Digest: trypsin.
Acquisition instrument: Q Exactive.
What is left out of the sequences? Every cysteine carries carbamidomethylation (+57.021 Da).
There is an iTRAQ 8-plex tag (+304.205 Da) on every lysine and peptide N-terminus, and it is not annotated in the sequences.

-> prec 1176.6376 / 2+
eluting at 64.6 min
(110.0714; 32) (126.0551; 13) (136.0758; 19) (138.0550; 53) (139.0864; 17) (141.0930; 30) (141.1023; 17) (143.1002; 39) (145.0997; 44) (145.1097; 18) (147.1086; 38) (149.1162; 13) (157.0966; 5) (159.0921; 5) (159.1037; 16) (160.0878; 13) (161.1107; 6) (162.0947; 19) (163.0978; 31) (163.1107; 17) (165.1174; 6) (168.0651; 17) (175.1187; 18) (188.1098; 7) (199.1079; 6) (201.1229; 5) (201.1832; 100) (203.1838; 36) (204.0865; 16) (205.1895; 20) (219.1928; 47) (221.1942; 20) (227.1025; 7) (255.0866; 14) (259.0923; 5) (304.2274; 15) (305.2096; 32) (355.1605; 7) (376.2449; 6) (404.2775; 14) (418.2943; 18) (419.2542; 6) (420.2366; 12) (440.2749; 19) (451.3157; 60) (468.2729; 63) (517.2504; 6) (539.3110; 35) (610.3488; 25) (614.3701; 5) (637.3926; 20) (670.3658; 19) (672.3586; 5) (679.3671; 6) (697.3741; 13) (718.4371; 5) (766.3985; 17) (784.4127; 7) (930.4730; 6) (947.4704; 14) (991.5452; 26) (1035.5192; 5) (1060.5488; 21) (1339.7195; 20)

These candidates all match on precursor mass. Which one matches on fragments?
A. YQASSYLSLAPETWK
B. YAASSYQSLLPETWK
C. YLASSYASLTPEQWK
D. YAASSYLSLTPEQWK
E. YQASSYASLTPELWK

D fits best.

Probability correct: 0.99
Fragment annotation:
- b1, 468.2729
- y1, 451.3157
- b2, 539.3110
- cleaved tag, 305.2096
- y5, 991.5452
- b3, 610.3488
- b7, 1060.5488
- y2, 637.3926
- imm. Y, 136.0758
- a1, 440.2749
- b5-H2O, 766.3985
- b6, 947.4704
- b4, 697.3741
- b5, 784.4127
- int PEQ, 355.1605
- b4-H2O, 679.3671
- imm. W, 159.0921